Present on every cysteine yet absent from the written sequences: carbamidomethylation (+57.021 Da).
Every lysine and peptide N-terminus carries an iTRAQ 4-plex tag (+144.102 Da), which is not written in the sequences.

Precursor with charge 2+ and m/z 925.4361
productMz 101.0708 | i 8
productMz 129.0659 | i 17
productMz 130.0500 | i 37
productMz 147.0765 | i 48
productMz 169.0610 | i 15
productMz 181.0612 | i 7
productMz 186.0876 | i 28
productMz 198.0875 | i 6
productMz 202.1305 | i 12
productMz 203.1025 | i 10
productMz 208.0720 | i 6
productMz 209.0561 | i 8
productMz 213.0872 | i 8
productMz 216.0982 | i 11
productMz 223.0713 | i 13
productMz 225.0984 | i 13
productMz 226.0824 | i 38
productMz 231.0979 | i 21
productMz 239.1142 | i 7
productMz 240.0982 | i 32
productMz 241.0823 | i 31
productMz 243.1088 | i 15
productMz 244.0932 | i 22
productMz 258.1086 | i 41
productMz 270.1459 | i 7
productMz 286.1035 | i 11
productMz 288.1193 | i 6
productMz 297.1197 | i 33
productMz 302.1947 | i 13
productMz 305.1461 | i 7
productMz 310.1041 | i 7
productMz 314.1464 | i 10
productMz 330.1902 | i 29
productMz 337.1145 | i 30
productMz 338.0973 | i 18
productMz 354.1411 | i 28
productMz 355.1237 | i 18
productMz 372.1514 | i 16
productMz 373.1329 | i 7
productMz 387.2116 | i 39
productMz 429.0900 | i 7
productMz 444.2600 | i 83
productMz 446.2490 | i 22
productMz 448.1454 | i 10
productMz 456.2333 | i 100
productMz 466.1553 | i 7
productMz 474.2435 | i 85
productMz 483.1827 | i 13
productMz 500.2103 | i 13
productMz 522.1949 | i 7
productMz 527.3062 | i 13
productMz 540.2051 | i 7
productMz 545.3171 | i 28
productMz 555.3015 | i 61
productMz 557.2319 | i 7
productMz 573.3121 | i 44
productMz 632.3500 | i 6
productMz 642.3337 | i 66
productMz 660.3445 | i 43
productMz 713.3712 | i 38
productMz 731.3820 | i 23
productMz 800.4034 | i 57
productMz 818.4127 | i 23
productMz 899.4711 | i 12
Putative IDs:
#1 GQGSVSASVTEGQQNEQ (99%)
Modifications: only the fixed ones; Molecular formula: C70[13C]3H120N23[15N]O32; Error: +0.3 ppm; Intensity explained: 70%; Bond coverage: 9 of 16; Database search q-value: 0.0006; Source protein: Protein SEC13 homolog (SEC13, P55735); Species: Homo sapiens; Measured neutral mass: 1848.858 Da; Order taken from the database: V9-E16
Labelled peaks:
productMz 101.0708 | i 8 | id immonium Q
productMz 129.0659 | i 17 | id y1-H2O
productMz 130.0500 | i 37 | id y1-NH3
productMz 147.0765 | i 48 | id y1
productMz 169.0610 | i 15 | id unknown
productMz 181.0612 | i 7 | id unknown
productMz 186.0876 | i 28 | id int(QG)
productMz 198.0875 | i 6 | id unknown
productMz 202.1305 | i 12 | id b1
productMz 203.1025 | i 10 | id int(TE-CO)
productMz 208.0720 | i 6 | id unknown
productMz 209.0561 | i 8 | id unknown
productMz 213.0872 | i 8 | id int(TE-H2O)
productMz 216.0982 | i 11 | id int(NE-CO)
productMz 223.0713 | i 13 | id unknown
productMz 225.0984 | i 13 | id unknown
productMz 226.0824 | i 38 | id int(NE-H2O)
productMz 231.0979 | i 21 | id int(TE)
productMz 239.1142 | i 7 | id unknown
productMz 240.0982 | i 32 | id unknown
productMz 241.0823 | i 31 | id unknown
productMz 243.1088 | i 15 | id int(QN)
productMz 244.0932 | i 22 | id int(NE)
productMz 258.1086 | i 41 | id y2-H2O
productMz 270.1459 | i 7 | id unknown
productMz 286.1035 | i 11 | id unknown
productMz 288.1193 | i 6 | id int(TEG)
productMz 297.1197 | i 33 | id unknown
productMz 302.1947 | i 13 | id a2
productMz 305.1461 | i 7 | id unknown
productMz 310.1041 | i 7 | id unknown
productMz 314.1464 | i 10 | id int(GQQ)
productMz 330.1902 | i 29 | id b2
productMz 337.1145 | i 30 | id unknown
productMz 338.0973 | i 18 | id unknown
productMz 354.1411 | i 28 | id unknown
productMz 355.1237 | i 18 | id unknown
productMz 372.1514 | i 16 | id y3-H2O
productMz 373.1329 | i 7 | id y3-NH3
productMz 387.2116 | i 39 | id b3
productMz 429.0900 | i 7 | id unknown
productMz 444.2600 | i 83 | id unknown
productMz 446.2490 | i 22 | id a4
productMz 448.1454 | i 10 | id unknown
productMz 456.2333 | i 100 | id b4-H2O
productMz 466.1553 | i 7 | id unknown
productMz 474.2435 | i 85 | id b4
productMz 483.1827 | i 13 | id unknown
productMz 500.2103 | i 13 | id y4-H2O
productMz 522.1949 | i 7 | id unknown
productMz 527.3062 | i 13 | id unknown
productMz 540.2051 | i 7 | id unknown
productMz 545.3171 | i 28 | id a5
productMz 555.3015 | i 61 | id b5-H2O
productMz 557.2319 | i 7 | id unknown
productMz 573.3121 | i 44 | id b5
productMz 632.3500 | i 6 | id a6
productMz 642.3337 | i 66 | id b6-H2O
productMz 660.3445 | i 43 | id b6
productMz 713.3712 | i 38 | id b7-H2O
productMz 731.3820 | i 23 | id b7
productMz 800.4034 | i 57 | id b8-H2O
productMz 818.4127 | i 23 | id b8
productMz 899.4711 | i 12 | id b9-H2O

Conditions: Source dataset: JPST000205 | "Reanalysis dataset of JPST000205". The sample comes from Homo sapiens. Experimental condition: strain: HCT116; material: cells; health: colorectal cancer; itraq mix: metastatic clone (116, 117) vs non-metastatic parent clone (114, 115). Peptides were generated by digestion with trypsin. The measurements were made on LTQ Orbitrap Velos.